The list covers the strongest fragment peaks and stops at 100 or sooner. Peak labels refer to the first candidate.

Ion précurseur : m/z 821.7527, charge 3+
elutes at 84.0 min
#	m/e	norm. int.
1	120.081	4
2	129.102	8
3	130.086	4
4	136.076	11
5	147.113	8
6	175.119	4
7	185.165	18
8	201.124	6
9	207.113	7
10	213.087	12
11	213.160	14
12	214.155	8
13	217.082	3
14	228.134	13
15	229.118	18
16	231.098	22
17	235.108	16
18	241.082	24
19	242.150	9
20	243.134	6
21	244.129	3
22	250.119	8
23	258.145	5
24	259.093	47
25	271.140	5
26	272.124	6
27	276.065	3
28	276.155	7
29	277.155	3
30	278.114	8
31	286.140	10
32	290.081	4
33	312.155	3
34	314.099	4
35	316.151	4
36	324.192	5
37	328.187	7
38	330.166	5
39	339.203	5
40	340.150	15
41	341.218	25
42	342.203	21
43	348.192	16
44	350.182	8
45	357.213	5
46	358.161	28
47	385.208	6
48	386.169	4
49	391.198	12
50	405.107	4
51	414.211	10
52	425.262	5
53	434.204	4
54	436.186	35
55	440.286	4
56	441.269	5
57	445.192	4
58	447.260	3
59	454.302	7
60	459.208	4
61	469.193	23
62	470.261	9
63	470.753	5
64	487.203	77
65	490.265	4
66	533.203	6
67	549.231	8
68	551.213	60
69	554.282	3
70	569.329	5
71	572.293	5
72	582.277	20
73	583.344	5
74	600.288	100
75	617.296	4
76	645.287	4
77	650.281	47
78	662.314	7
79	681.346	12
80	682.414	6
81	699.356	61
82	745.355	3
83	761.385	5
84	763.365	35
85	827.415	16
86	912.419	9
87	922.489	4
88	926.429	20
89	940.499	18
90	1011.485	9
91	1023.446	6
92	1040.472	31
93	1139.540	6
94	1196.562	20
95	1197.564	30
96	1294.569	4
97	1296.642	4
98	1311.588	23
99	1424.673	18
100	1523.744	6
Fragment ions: y_1 (147.113); y_2 (276.155); y_3 (436.186); y_4 (551.213); y_5 (650.281); y_6 (763.365); y_7 (926.429); y_8 (1040.472); y_9 (1139.540); y_10 (1196.562); y_11 (1311.588); y_12 (1424.673); y_13 (1523.744); b_2 (259.093); b_3 (358.161); b_4 (487.203); b_5 (600.288); b_6 (699.356); b_7 (827.415); b_8 (940.499); y_1-18 (129.102); y_1-17 (130.086); y_2-18 (258.145); y_4-18 (533.203); y_6-18 (745.355); y_8-17 (1023.446); y_11-17 (1294.569); b_2-18 (241.082); b_3-18 (340.150); b_4-18 (469.193); b_5-18 (582.277); b_6-18 (681.346); b_8-18 (922.489); a_2 (231.098); a_3 (330.166); a_4 (459.208); a_5 (572.293); LV-28 internal (185.165); EV-28 internal (201.124); LV internal (213.160); QI-28 internal (214.155); VQ internal (228.134); EV internal (229.118); QI internal (242.150); EL internal (243.134); NY-28 internal (250.119); GVN internal (271.140); DGV internal (272.124); DC[+57.0215] internal (276.065); YL internal (277.155); NY internal (278.114); IDG internal (286.140); C[+57.0215]E internal (290.081); VEL-18 internal (324.192); VID internal (328.187); LVQ internal (341.218); VEL internal (342.203); VIDG internal (385.208); DGVN internal (386.169); NYL internal (391.198); DC[+57.0215]E internal (405.107); GVNY internal (434.204); VQIV internal (440.286); VELV internal (441.269); LVQI internal (454.302); ELVQ internal (470.261); VNYL internal (490.265); immonium Y (136.076); y_10 iso1 (1197.564)
Proposed peptide: [+42.0106]-SEVELVQIVIDGVNYLVDC[+57.0215]EK
Conf.: 99%
PTMs: acetylation on the N-terminus and carbamidomethylation on C19 | Formula: C108H175N25O38S | Share of listed intensity explained: 85% | Cleavages seen: 19 of 20 | Organism: Homo sapiens | Precursor neutral mass: 2462.236 Da | Order not shown by the fragments: S1-E2

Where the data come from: Taxonomy: Homo sapiens. Recorded for this sample: clinical group: histologically normal; time: adult; material: heart; extract: SDS-PAGE gel protein fractionation; method: gel fractionation, LTQ Orbitrap Elite; fraction: 14. The protein sample was treated with trypsin for digestion. MS2 fragmentation method: HCD.